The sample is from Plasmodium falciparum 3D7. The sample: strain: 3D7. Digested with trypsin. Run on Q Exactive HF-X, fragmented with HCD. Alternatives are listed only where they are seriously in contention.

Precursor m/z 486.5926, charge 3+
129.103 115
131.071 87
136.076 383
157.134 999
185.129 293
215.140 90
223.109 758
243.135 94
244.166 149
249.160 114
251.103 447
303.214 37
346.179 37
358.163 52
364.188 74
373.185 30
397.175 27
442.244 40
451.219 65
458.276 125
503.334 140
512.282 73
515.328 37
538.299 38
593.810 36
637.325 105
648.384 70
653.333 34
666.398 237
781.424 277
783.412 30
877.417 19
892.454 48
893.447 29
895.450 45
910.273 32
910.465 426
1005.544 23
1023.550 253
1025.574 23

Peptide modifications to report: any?
None to report.

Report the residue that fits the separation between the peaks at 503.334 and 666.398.
Observed difference: 163.064. Matching residue: tyrosine (Y). Residue mass: 163.063.

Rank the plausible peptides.
ALSYLEDYSLRK [99%]

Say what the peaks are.
mz,ion
303.21,y2
503.33,y4
666.40,y5
781.42,y6
910.47,y7
1023.55,y8
512.28,y8²⁺
593.81,y9²⁺
637.33,y10²⁺
185.13,b2
129.10,y1-H2O
648.38,y5-H2O
892.45,y7-H2O
893.45,y7-NH3
1005.54,y8-H2O
157.13,a2
244.17,a3
215.14,int LE-CO
223.11,int SY-CO
243.14,int LE
251.10,int SY
346.18,int LSY-H2O
358.16,int LED
364.19,int LSY
136.08,Imm-Y